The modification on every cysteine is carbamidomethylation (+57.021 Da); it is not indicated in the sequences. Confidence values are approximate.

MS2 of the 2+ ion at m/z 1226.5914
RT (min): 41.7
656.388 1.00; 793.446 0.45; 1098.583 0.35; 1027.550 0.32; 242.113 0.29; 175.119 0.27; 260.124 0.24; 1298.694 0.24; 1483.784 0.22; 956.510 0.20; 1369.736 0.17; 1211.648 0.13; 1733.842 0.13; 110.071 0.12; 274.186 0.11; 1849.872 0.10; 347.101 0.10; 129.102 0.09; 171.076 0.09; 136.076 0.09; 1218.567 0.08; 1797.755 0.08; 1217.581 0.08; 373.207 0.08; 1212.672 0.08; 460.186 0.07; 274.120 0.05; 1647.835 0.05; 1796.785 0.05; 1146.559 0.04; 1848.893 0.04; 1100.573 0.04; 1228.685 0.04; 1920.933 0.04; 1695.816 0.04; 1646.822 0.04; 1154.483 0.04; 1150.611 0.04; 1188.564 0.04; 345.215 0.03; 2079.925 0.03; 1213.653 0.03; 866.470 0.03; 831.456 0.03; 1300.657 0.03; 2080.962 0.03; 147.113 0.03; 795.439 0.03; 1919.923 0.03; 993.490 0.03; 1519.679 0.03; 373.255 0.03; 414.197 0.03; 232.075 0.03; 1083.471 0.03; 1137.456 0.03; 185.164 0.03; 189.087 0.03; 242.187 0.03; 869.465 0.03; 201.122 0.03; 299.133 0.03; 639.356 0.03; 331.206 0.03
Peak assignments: 175.119 y1 +R; 274.186 y2 +V; 373.255 y3 +V; 656.388 y5 +PW; 793.446 y6 +H; 956.510 y7 +Y; 1027.550 y8 +A; 1098.583 y9 +A; 1298.694 y11 +SL; 1369.736 y12 +A; 1483.784 y13 +N; 1646.822 y14 +Y; 1848.893 y16 +DS; 1919.923 y17 +A; 189.087 b2 +TS; 260.124 b3 +A; 373.207 b4 +L; 1154.483 b11; 1796.785 b17; 2079.925 b19 +PW; 639.356 y5-NH3; 171.076 b2-H2O; 242.113 b3-H2O; 1137.456 b11-NH3; 345.215 a4; 1217.581 precursor-H2O²⁺; 201.122 internal-SL; 232.075 internal-CA; 274.120 internal-LC; 347.101 internal-CAD; 460.186 internal-LCAD; 110.071 immonium H; 136.076 immonium Y; 1647.835 y14 13C; 1920.933 y17 13C
Putative IDs: {"TSALCADSYNASLAAYHPWVVR": "99%"}
PTMs: only the fixed ones | Calculated monoisotopic mass: 2451.1641 Da | Organism: Homo sapiens | Measured neutral mass: 2451.168 Da | Order taken from the database: T1-S2, D7-S8, S12-L13, P18-W19

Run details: Sample from Homo sapiens. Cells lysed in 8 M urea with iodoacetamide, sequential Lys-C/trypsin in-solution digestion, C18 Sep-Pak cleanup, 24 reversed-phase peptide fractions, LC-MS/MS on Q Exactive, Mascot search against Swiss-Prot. The sample: run type: fraction series; strain: MHCC97H; material: cells; health: hepatocellular carcinoma; method: Q Exactive, data-dependent LC-MS/MS. Fragmentation was done with HCD.